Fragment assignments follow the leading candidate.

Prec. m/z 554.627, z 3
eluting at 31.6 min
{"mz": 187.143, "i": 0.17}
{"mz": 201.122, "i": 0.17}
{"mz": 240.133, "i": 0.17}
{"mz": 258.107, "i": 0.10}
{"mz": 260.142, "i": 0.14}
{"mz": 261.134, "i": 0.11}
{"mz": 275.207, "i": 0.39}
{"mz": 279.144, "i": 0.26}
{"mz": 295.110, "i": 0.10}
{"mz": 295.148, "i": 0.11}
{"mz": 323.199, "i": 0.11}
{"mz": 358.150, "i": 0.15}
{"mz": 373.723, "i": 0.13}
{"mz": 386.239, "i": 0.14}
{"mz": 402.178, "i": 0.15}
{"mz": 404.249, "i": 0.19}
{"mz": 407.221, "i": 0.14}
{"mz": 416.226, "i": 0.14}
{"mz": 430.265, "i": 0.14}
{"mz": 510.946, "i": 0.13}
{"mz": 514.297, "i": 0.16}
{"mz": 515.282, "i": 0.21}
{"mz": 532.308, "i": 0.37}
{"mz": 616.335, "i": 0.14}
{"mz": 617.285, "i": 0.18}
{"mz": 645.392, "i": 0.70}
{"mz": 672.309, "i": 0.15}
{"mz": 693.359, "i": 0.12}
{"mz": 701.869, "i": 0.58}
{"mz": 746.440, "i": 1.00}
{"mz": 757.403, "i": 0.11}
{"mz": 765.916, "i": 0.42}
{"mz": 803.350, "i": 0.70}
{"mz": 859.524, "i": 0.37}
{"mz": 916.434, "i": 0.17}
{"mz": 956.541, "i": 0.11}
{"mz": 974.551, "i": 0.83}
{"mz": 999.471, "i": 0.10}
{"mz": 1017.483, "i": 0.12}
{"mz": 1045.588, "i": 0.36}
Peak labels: int. QE = 258.107 | b2 = 260.142 | y2 = 275.207 | y5(2+) = 323.199 | int. GNW = 358.150 | y6(2+) = 373.723 | y3-H2O = 386.239 | b7(2+) = 402.178 | y3 = 404.249 | y7(2+) = 430.265 | y13(3+) = 510.946 | y4-H2O = 514.297 | y4-NH3 = 515.282 | y4 = 532.308 | y10(2+) = 616.335 | b5 = 617.285 | y5 = 645.392 | y12-NH3(2+) = 693.359 | y12(2+) = 701.869 | y6 = 746.440 | y13-NH3(2+) = 757.403 | y13(2+) = 765.916 | b7 = 803.350 | y7 = 859.524 | b8 = 916.434 | y8-H2O = 956.541 | y8 = 974.551 | b9-H2O = 999.471 | b9 = 1017.483 | y9 = 1045.588
Possible identities:
  MKGNWADLTLQEKK (0.99)
PTMs: none | Backbone bonds with an ion: 11 of 13 | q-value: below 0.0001 | Taxon: Chaetomium thermophilum | Order taken from the database: G3-N4

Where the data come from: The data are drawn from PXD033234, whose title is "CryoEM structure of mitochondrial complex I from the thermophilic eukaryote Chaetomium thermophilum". Sample species: Thermochaetoides thermophila. Recorded for this sample: material: purified mitochondrial complex I. enzyme=trypsin. Instrument and fragmentation method: Orbitrap Fusion Lumos, HCD.